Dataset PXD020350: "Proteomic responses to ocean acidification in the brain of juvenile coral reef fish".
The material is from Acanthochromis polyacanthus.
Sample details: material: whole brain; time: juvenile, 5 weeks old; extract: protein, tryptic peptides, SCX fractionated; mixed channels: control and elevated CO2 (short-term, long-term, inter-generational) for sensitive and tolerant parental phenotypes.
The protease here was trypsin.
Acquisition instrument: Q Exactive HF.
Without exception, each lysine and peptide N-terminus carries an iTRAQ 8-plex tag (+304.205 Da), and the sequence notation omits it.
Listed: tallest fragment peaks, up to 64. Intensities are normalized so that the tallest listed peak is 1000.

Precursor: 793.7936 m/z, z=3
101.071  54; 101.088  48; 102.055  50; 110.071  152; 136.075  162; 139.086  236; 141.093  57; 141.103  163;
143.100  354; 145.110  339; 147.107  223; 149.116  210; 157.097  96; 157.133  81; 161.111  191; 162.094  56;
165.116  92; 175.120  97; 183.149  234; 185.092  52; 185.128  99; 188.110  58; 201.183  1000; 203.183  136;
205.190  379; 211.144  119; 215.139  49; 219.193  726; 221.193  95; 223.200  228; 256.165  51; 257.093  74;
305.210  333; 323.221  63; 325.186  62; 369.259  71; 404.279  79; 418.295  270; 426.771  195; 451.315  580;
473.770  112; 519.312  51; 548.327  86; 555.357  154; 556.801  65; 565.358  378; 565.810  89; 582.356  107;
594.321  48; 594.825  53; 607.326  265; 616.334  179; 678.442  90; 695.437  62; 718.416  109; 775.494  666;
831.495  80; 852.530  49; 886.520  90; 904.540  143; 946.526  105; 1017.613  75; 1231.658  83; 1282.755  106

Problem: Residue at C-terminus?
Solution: K, lysine.

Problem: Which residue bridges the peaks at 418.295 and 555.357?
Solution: With a residue mass of 137.059, histidine (H) matches the gap of 137.062.

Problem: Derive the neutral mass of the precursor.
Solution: 2378.359 Da = 3 × (m/z − 1.00728).

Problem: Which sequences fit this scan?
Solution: IHYLDTTTLIEPINK
ID confidence: 99%

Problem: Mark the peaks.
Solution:
102.055: E immonium
110.071: H immonium
136.075: Y immonium
305.210: intact tag
325.186: internal PIN
418.295: b1
451.315: y1
473.770: b5++
548.327: y2-NH3
555.357: b2
565.358: y2
565.810: b7-H2O++
616.334: b8-H2O++
678.442: y3
718.416: b3
775.494: y4
831.495: b4
886.520: y5-H2O
904.540: y5
946.526: b5
1017.613: y6
1231.658: b8-H2O

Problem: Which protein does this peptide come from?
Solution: Adapter molecule crk (A0A3Q1GEM6), residues 99 to 113 (not unique: other genes encoding it, 1).